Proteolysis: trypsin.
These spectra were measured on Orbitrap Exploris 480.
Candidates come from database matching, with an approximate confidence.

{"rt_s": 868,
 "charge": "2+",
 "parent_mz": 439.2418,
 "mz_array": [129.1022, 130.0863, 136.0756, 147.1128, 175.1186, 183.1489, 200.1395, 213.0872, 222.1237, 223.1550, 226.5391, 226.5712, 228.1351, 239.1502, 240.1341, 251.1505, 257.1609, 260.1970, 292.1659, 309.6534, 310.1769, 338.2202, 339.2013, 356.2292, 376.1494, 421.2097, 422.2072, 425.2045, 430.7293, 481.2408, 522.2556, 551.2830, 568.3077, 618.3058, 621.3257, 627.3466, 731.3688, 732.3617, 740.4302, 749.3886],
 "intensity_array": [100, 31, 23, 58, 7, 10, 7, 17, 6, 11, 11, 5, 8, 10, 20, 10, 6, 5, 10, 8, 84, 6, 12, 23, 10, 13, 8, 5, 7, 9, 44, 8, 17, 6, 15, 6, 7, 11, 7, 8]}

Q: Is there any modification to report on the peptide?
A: Negative.

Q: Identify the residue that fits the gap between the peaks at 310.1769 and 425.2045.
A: The peaks are 115.0276 apart, matching aspartate (D) with residue mass 115.0269.

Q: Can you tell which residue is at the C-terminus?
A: K = lysine.

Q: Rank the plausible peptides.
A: KQVPDYK [0.99]

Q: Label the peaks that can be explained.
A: {"129.1022": "y1-H2O", "130.0863": "y1-NH3", "136.0756": "immonium Y", "147.1128": "y1", "200.1395": "int QV-CO", "213.0872": "int PD", "228.1351": "int QV", "239.1502": "b2-H2O", "240.1341": "b2-NH3", "257.1609": "b2", "292.1659": "y2-H2O", "310.1769": "y2", "338.2202": "b3-H2O", "339.2013": "b3-NH3", "356.2292": "b3", "376.1494": "int PDY", "425.2045": "y3", "430.7293": "precursor-NH3 2+", "522.2556": "y4", "551.2830": "b5-NH3", "568.3077": "b5", "621.3257": "y5", "731.3688": "b6", "732.3617": "y6-NH3", "749.3886": "y6"}